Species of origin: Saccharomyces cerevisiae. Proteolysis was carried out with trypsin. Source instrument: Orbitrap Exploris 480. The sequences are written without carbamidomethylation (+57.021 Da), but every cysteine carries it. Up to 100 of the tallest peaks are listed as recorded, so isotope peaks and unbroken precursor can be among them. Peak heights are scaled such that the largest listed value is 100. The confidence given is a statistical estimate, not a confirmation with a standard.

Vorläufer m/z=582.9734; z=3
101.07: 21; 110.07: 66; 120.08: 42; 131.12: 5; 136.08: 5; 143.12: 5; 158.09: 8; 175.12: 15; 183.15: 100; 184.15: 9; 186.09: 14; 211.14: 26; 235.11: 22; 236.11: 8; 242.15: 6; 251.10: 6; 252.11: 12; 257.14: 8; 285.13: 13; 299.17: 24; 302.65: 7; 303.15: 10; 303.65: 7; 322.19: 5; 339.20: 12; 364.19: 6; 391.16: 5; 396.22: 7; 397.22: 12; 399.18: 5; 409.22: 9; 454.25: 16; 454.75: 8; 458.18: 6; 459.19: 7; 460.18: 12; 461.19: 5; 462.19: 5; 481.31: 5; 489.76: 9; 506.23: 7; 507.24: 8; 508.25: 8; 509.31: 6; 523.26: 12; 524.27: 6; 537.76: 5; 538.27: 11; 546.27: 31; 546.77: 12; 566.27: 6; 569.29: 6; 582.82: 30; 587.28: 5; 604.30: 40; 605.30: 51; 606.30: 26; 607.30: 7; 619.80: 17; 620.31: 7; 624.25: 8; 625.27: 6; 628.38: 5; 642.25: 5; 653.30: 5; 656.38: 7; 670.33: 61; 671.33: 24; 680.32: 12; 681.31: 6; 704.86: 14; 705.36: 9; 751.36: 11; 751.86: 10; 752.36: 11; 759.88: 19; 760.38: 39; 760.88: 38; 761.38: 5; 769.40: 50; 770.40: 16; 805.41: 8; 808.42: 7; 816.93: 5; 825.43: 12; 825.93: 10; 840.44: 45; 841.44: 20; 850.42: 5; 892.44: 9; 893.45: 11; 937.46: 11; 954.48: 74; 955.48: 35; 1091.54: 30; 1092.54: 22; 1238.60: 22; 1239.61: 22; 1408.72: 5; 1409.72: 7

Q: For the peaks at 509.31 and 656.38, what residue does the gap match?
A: Gap: 147.07 | Match: phenylalanine (F) | Residue mass: 147.07

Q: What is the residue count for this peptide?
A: The peptide is 15 residues long.

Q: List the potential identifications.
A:
#1 PLQGIFHNAVFNSFR 99%

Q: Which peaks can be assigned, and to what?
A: 175.12 [y1], 322.19 [y2], 409.22 [y3], 523.26 [y4], 670.33 [y5], 769.40 [y6], 840.44 [y7], 954.48 [y8], 1091.54 [y9], 546.27 [y9^2+], 1238.60 [y10], 619.80 [y10^2+], 1408.72 [y12], 704.86 [y12^2+], 825.43 [y14^2+], 211.14 [b2], 339.20 [b3], 396.22 [b4], 509.31 [b5], 656.38 [b6], 397.22 [b7^2+], 454.25 [b8^2+], 489.76 [b9^2+], 158.09 [y1-17], 506.23 [y4-17], 653.30 [y5-17], 752.36 [y6-17], 937.46 [y8-17], 537.76 [y9-17^2+], 759.88 [y13-18^2+], 760.38 [y13-17^2+], 816.93 [y14-17^2+], 183.15 [a2], 481.31 [a5], 628.38 [a6], 186.09 [QG internal], 235.11 [SF internal], 242.15 [LQ internal], 252.11 [HN internal], 257.14 [FH-28 internal], 285.13 [FH internal], 299.17 [LQG internal], 399.18 [FHN internal], 101.07 [Imm-Q], 110.07 [Imm-H], 120.08 [Imm-F], 184.15 [a2 M+1], 236.11 [SF internal M+1], 454.75 [b8^2+ M+1], 524.27 [y4 M+1], 546.77 [y9^2+ M+1], 620.31 [y10^2+ M+1], 671.33 [y5 M+1], 705.36 [y12^2+ M+1], 760.88 [y13-17^2+ M+1], 761.38 [y13-17^2+ M+2], 770.40 [y6 M+1], 825.93 [y14^2+ M+1], 841.44 [y7 M+1], 955.48 [y8 M+1], 1092.54 [y9 M+1], 1239.61 [y10 M+1], 1409.72 [y12 M+1]